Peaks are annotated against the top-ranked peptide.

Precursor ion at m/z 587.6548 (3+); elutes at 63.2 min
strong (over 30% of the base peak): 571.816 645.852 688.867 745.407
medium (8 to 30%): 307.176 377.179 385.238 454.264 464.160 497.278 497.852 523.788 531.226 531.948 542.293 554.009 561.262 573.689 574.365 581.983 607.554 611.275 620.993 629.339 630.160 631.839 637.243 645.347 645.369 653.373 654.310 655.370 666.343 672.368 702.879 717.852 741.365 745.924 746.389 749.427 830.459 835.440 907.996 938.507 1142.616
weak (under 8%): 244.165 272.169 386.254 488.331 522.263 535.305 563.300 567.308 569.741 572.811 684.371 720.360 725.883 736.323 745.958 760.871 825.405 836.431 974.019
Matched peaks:
* 244.17 = y2 +PK
* 542.29 = y5 +PSN
* 655.37 = y6 +I
* 1142.62 = y10
* 571.82 = y10^2
* 645.35 = y11^2 +F
* 688.87 = y12^2 +S
* 745.41 = y13^2 +I
* 830.46 = y15^2 +GI
* 385.24 = b4
* 563.30 = y10-NH3^2
* 454.26 = b5-H2O
* 581.98 = precursor-NH3^3
* 645.85 = y11^2 isotope
Peptide matches:
- TGIISFPDFKIPSNPK (near certain, 99%)
Elemental formula: C83H129N19O23
Calculated monoisotopic mass: 1759.9509 Da
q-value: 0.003
Organism: Bos taurus
Cleavage: one end was not made by the enzyme
Residues the ladder does not order: G2-I3, P7-K10, P12-N14, P15-K16

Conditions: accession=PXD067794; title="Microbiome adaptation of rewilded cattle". Origin (species): Bos taurus. The sample: material: feces; setting: rewilded free-ranging herd, forest and coastal foraging; extract: microbial cell protein, in-gel tryptic digest. Protease: trypsin. Spectra were acquired on timsTOF Pro.